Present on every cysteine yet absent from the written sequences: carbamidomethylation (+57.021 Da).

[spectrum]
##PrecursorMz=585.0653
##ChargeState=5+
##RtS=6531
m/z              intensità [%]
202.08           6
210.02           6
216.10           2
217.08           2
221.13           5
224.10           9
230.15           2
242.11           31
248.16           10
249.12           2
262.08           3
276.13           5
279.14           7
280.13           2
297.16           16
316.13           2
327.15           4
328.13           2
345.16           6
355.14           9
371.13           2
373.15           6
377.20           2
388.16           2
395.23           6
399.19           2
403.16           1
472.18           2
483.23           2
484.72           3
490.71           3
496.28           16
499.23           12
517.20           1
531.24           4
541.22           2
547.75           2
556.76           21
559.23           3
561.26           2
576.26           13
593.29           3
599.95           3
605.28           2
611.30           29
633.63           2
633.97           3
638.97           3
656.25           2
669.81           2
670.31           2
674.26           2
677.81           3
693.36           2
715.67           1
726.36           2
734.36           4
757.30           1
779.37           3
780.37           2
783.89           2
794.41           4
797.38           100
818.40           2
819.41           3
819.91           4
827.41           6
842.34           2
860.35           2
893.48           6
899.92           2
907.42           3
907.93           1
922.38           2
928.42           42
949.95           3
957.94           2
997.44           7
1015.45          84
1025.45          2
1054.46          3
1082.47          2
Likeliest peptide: SNWEAGNTFTCSVLHEGLHNH(ox)HTEK (10%); or SNWEAGNTFTCSVLHEGLHNHH(ox)TEK (10%); or SNWEAGNTFTCSVLH(ox)EGLHNHHTEK (10%); or SNWEAGNTFTCSVLHEGLH(ox)NHHTEK (10%)
Positional isomers that this scan does not fully resolve.
Assigned peaks for the leading candidate: 202.08 [b2] | 827.41 [y14 2+] | 734.36 [y12 2+] | 638.97 [y16 3+] | 677.81 [y11 2+] | 907.42 [y15 2+] | 860.35 [b8] | 377.20 [y3] | 957.94 [y16 2+] | 249.12 [y4-NH3 2+] | 818.40 [y14-H2O 2+] | 783.89 [y13 2+] | 388.16 [b3] | 605.28 [y15 3+] | 842.34 [b8-H2O] | 371.13 [b3-NH3] | 517.20 [b4]

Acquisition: In terms of species, the sample is from Arabidopsis thaliana. Recorded for this sample: strain: Col-0; material: flower buds. Digestion enzyme: trypsin. Spectra were acquired on Q Exactive.